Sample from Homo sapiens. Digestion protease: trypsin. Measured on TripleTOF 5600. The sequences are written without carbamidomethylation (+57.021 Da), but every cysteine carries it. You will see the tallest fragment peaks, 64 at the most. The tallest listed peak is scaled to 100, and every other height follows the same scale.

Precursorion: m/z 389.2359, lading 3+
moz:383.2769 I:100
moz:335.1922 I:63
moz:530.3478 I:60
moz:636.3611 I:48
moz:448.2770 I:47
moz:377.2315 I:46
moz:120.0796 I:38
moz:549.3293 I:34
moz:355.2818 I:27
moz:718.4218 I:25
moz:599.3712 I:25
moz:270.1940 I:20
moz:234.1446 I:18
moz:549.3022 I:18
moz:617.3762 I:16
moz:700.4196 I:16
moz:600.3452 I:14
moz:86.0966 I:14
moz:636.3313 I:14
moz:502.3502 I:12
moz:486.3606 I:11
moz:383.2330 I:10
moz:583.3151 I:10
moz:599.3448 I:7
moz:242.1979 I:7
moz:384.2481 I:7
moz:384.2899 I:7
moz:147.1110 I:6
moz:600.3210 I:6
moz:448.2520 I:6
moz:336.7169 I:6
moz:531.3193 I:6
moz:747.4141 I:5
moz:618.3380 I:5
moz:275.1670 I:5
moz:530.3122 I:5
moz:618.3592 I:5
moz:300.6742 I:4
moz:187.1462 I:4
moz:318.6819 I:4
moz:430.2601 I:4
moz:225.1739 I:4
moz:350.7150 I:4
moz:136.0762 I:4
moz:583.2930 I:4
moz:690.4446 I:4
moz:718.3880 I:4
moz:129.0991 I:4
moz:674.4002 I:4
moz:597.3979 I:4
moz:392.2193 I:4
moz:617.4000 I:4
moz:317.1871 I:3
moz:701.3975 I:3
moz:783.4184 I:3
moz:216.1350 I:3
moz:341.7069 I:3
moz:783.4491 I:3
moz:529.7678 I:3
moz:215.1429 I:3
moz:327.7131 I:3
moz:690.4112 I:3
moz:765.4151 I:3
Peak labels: 147.11 = y1 | 234.14 = y2 | 335.19 = y3 | 448.28 = y4 | 549.33 = y5 | 275.17 = y5^2 | 636.36 = y6 | 318.68 = y6^2 | 783.42 = y7 | 392.22 = y7^2 | 270.19 = b2 | 383.28 = b3 | 530.35 = b4 | 617.38 = b5 | 718.42 = b6 | 216.14 = y2-H2O | 317.19 = y3-H2O | 430.26 = y4-H2O | 531.32 = y5-H2O | 618.34 = y6-H2O | 765.42 = y7-H2O | 599.37 = b5-H2O | 600.35 = b5-NH3 | 300.67 = b5-NH3^2 | 700.42 = b6-H2O | 701.40 = b6-NH3 | 350.72 = b6-H2O^2 | 242.20 = a2 | 355.28 = a3 | 502.35 = a4 | 383.23 = precursor-H2O^3 | 86.10 = imm. L/I | 120.08 = imm. F
Putative peptide: RLIFSTITSK [99%]
PTMs: none; Formula: C53H92N14O15; Matched intensity: 76%; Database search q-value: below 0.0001; Protein: 26S proteasome regulatory subunit 6B (PSMC4, P43686); Protein's organism: Homo sapiens; Residues whose order the peaks leave open: R1-L2